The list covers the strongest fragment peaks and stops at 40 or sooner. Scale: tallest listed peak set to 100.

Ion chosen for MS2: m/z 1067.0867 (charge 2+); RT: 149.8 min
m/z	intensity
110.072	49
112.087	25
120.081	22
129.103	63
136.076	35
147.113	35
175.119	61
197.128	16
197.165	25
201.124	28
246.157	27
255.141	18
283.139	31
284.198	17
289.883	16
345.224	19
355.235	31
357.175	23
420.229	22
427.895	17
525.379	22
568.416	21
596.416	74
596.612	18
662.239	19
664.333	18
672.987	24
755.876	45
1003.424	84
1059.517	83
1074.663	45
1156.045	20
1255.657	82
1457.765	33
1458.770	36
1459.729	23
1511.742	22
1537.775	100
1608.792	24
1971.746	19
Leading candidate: KLLGIAPGQPVPADQVEC[+71.0371]VK
Match confidence: 0.40
Precursor neutral mass: 2132.159 Da
Fragment annotation:
y1-H2O 129.103
y1 147.113
int. PGQ 283.139
int. LLG 284.198
int. LGIA 355.235
int. QVE 357.175
y3 420.229
b5 525.379
a6 568.416
b6 596.416
y9 1059.517
b11 1074.663
y11 1255.657
y14 1537.775
y15 1608.792

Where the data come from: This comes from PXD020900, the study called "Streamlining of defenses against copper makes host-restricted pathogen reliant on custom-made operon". The analysed material came from Bordetella bronchiseptica. Recorded for this sample: material: cells; medium: Stainer-Scholte medium. Enzyme: trypsin. Instrument | Q Exactive.